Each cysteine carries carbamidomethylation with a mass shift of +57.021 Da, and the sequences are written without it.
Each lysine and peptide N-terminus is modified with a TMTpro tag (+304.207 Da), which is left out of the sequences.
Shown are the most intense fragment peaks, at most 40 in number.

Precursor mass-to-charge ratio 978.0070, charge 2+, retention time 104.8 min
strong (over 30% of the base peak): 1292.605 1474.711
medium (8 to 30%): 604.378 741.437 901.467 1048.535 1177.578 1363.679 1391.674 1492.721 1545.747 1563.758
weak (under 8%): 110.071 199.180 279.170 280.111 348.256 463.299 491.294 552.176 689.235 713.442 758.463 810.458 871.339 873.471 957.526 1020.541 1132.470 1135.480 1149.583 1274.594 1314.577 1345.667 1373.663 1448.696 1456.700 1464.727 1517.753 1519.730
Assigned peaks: 279.170: y2 +IF | 1464.727: y12 | 491.294: b1 +W | 604.378: b2 +I | 741.437: b3 +H | 901.467: b4 +C | 1048.535: b5 +F | 1177.578: b6 +E | 1292.605: b7 +D | 1391.674: b8 +V | 1492.721: b9 +T | 1563.758: b10 +A | 1274.594: b7-H2O | 1373.663: b8-H2O | 1474.711: b9-H2O | 1545.747: b10-H2O | 713.442: a3 | 873.471: a4 | 1020.541: a5 | 1149.583: a6 | 1363.679: a8 | 552.176: int. CFED | 110.071: immonium H
Rank 1: WIHCFEDVTAIIF
Estimated probability: 99%
Modifications: only the fixed ones
Chemical formula: C87[13C]7H136N18[15N]2O23S
Calculated monoisotopic mass: 1953.9983 Da
Intensity explained: 90%
Backbone bonds with an ion: 11 of 12
From protein: Guanine nucleotide-binding protein G(o) subunit alpha (Gnao1, P59215)
Specificity: one end was not made by the enzyme
Stretches of unproven order: I12-F13

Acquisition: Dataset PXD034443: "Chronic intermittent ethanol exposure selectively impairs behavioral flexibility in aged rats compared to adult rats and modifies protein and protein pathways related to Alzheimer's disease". Origin (species): Rattus norvegicus. Sample details: material: hippocampus; time: aged (70 weeks old at start); tmt mix: ethanol gavage and water gavage rats; fraction: 9. The peptides result from digestion with trypsin. Mass spectrometer: Q Exactive HF.